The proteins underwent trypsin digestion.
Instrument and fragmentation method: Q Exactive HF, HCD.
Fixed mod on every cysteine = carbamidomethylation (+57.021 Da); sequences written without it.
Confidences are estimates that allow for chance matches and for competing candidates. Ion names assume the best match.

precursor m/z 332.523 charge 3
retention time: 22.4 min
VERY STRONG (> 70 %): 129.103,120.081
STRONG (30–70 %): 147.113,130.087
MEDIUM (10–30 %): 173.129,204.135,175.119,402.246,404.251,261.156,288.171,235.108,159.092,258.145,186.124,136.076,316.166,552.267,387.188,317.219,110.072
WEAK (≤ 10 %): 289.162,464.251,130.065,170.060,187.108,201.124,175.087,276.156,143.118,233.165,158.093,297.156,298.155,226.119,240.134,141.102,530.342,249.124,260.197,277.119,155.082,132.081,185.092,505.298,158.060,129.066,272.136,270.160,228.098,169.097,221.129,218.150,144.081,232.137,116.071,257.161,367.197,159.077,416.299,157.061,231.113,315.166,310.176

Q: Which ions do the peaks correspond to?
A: 147.113 = y1+, 260.197 = y2+, 317.219 = y3+, 404.251 = y4+, 505.298 = y5+, 186.124 = b2+, 129.103 = y1-H2O+, 130.087 = y1-NH3+, 169.097 = b2-NH3+, 226.119 = b3-NH3+, 240.134 = internal SGL-H2O, 258.145 = internal SGL, 120.081 = imm. F

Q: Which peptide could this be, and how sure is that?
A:
1) GKGTFTSGLK (99%)